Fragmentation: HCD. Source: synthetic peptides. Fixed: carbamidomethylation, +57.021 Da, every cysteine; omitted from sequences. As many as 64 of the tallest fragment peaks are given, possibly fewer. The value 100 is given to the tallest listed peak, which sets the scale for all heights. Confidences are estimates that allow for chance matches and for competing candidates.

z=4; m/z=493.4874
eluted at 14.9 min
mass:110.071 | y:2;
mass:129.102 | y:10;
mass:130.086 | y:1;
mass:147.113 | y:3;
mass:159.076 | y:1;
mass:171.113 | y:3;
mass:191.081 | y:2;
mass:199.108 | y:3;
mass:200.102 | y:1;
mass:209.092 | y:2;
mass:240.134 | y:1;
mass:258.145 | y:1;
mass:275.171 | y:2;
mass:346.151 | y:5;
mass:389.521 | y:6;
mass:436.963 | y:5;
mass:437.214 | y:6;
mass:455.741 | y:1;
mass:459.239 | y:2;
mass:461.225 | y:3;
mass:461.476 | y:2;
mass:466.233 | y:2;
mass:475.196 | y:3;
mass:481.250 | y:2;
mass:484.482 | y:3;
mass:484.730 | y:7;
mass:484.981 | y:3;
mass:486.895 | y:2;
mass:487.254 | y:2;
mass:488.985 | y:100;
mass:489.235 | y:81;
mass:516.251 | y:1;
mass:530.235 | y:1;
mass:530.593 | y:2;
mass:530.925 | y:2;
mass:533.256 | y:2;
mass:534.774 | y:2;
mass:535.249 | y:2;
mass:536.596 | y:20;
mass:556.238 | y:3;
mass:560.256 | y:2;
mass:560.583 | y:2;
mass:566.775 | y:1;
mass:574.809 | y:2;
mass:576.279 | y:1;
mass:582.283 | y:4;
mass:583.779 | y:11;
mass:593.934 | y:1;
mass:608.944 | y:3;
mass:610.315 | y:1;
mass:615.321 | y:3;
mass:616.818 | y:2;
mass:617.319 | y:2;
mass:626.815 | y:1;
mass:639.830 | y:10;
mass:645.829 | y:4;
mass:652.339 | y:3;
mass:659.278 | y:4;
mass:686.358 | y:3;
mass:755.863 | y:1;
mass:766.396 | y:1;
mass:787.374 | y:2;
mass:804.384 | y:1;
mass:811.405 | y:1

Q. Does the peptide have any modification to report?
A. No.

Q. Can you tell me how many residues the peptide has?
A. It contains 16 residues.

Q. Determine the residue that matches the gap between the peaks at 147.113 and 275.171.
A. The difference is 128.058, which corresponds to glutamine (Q), residue mass 128.059.

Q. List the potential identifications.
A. {"EPHPSEKPFTCKEEQK": "very strong"}

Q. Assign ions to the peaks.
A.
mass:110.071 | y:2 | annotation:imm H;
mass:129.102 | y:10 | annotation:y1-H2O;
mass:130.086 | y:1 | annotation:y1-NH3;
mass:147.113 | y:3 | annotation:y1;
mass:159.076 | y:1 | annotation:unknown;
mass:171.113 | y:3 | annotation:unknown;
mass:191.081 | y:2 | annotation:unknown;
mass:199.108 | y:3 | annotation:a2;
mass:200.102 | y:1 | annotation:unknown;
mass:209.092 | y:2 | annotation:b2-H2O;
mass:240.134 | y:1 | annotation:unknown;
mass:258.145 | y:1 | annotation:y2-NH3;
mass:275.171 | y:2 | annotation:y2;
mass:346.151 | y:5 | annotation:b3-H2O;
mass:389.521 | y:6 | annotation:y9³⁺;
mass:436.963 | y:5 | annotation:y14⁴⁺;
mass:437.214 | y:6 | annotation:y14⁴⁺+i;
mass:455.741 | y:1 | annotation:unknown;
mass:459.239 | y:2 | annotation:unknown;
mass:461.225 | y:3 | annotation:y15⁴⁺;
mass:461.476 | y:2 | annotation:y15⁴⁺+i;
mass:466.233 | y:2 | annotation:unknown;
mass:475.196 | y:3 | annotation:unknown;
mass:481.250 | y:2 | annotation:unknown;
mass:484.482 | y:3 | annotation:unknown;
mass:484.730 | y:7 | annotation:unknown;
mass:484.981 | y:3 | annotation:unknown;
mass:486.895 | y:2 | annotation:unknown;
mass:487.254 | y:2 | annotation:unknown;
mass:488.985 | y:100 | annotation:prec-H2O⁴⁺;
mass:489.235 | y:81 | annotation:prec-NH3⁴⁺;
mass:516.251 | y:1 | annotation:b9-H2O²⁺;
mass:530.235 | y:1 | annotation:b5-H2O;
mass:530.593 | y:2 | annotation:unknown;
mass:530.925 | y:2 | annotation:unknown;
mass:533.256 | y:2 | annotation:y4;
mass:534.774 | y:2 | annotation:unknown;
mass:535.249 | y:2 | annotation:y8²⁺;
mass:536.596 | y:20 | annotation:y13³⁺;
mass:556.238 | y:3 | annotation:unknown;
mass:560.256 | y:2 | annotation:unknown;
mass:560.583 | y:2 | annotation:unknown;
mass:566.775 | y:1 | annotation:b10-H2O²⁺;
mass:574.809 | y:2 | annotation:unknown;
mass:576.279 | y:1 | annotation:unknown;
mass:582.283 | y:4 | annotation:y14³⁺;
mass:583.779 | y:11 | annotation:y9²⁺;
mass:593.934 | y:1 | annotation:unknown;
mass:608.944 | y:3 | annotation:b15³⁺;
mass:610.315 | y:1 | annotation:unknown;
mass:615.321 | y:3 | annotation:unknown;
mass:616.818 | y:2 | annotation:unknown;
mass:617.319 | y:2 | annotation:unknown;
mass:626.815 | y:1 | annotation:unknown;
mass:639.830 | y:10 | annotation:unknown;
mass:645.829 | y:4 | annotation:unknown;
mass:652.339 | y:3 | annotation:unknown;
mass:659.278 | y:4 | annotation:b6-H2O;
mass:686.358 | y:3 | annotation:unknown;
mass:755.863 | y:1 | annotation:y12²⁺;
mass:766.396 | y:1 | annotation:unknown;
mass:787.374 | y:2 | annotation:b7-H2O;
mass:804.384 | y:1 | annotation:y13²⁺;
mass:811.405 | y:1 | annotation:unknown